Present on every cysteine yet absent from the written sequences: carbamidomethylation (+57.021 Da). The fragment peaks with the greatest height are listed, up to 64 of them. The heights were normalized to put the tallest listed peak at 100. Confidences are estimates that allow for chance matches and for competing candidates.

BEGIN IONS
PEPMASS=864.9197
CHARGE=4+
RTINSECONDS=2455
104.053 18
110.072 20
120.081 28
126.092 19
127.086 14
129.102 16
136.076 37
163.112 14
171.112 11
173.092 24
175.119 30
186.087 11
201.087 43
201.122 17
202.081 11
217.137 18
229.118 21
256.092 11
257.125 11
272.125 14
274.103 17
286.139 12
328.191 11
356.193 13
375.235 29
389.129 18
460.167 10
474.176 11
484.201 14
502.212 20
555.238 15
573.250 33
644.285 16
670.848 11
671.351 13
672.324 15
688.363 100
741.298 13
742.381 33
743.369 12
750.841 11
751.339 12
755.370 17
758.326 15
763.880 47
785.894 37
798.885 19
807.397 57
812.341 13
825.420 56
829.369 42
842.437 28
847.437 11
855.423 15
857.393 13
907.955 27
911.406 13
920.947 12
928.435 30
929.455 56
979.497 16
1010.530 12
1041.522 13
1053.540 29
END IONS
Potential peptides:
#1 AEASDVANAVIDGTDAVMLSGETSVGK(+43.01)HPTDTVR [good]
PTMs: carbamylation on K27
Formula: C142H234N42O56S
Theoretical neutral mass: 3455.6475 Da
Mass error: +0.6 ppm
Cleavages seen: 17 of 33
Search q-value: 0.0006
Protein: Pyruvate kinase (pyk1, Q9S2I9)
Position in protein: 291-324
Species: Streptomyces coelicolor
Precursor neutral mass: 3455.650 Da
Marked peaks: y1 = 175.119 | y3 = 375.235 | y6 = 688.363 | y7 = 825.420 | y9 = 1053.540 | y12^2 = 670.848 | y14^2 = 763.880 | y15^2 = 807.397 | y17^2 = 929.455 | b2 = 201.087 | b3 = 272.125 | b6 = 573.250 | b7 = 644.285 | b8 = 758.326 | b9 = 829.369 | b10 = 928.435 | b11 = 1041.522 | y8-NH3 = 979.497 | y14-NH3^2 = 755.370 | y15-NH3^2 = 798.885 | y16-NH3^2 = 855.423 | y17-NH3^2 = 920.947 | b6-H2O = 555.238 | b8-NH3 = 741.298 | b9-NH3 = 812.341 | b10-NH3 = 911.406 | a2 = 173.092 | internal-VA = 171.112 | internal-AN = 186.087 | internal-LS = 201.122 | internal-ID = 229.118 | internal-ASD-H2O = 256.092 | internal-ANA = 257.125 | internal-ASD = 274.103 | internal-DVA = 286.139 | internal-VANA = 356.193 | internal-DGTD = 389.129 | immonium M = 104.053 | immonium H = 110.072 | y12^2+i = 671.351

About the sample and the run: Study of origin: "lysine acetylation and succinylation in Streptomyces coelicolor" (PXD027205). Species: Streptomyces coelicolor. Recorded for this sample: strain: M145; material: mycelium cells; medium: TSB with 50 mM glucose; time: log phase, 2 days. Digestion protease: trypsin. Instrument = Q Exactive HF-X; fragmentation = HCD.